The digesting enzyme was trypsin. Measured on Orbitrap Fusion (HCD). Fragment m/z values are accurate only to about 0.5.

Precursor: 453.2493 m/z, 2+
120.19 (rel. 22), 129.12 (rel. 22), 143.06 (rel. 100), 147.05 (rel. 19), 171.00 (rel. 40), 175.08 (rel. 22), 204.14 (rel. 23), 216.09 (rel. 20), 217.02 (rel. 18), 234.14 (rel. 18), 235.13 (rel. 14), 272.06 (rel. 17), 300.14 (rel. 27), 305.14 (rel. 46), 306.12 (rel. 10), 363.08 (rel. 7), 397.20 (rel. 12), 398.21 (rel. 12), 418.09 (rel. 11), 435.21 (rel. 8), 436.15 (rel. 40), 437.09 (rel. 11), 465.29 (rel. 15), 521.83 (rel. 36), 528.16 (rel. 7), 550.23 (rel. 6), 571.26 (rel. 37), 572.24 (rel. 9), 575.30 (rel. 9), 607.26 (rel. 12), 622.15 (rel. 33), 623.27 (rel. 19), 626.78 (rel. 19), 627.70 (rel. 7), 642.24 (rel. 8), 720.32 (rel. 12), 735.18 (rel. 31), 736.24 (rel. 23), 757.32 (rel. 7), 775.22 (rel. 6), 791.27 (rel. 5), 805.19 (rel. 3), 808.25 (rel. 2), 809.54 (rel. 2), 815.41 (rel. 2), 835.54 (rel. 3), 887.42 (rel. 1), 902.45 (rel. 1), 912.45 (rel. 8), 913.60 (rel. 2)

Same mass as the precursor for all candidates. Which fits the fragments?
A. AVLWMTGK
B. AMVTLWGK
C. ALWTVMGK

A, AVLWMTGK. How many b and y ions does each candidate match? 8 for A, 3 for B and 4 for C.

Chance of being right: 0.99
Matched peaks:
* 129.12 = y1-H2O+
* 143.06 = a2+
* 147.05 = y1+
* 171.00 = b2+
* 204.14 = y2+
* 305.14 = y3+
* 418.09 = y4-H2O+ or y7++
* 436.15 = y4+
* 437.09 = y4+ isotope
* 622.15 = y5+
* 735.18 = y6+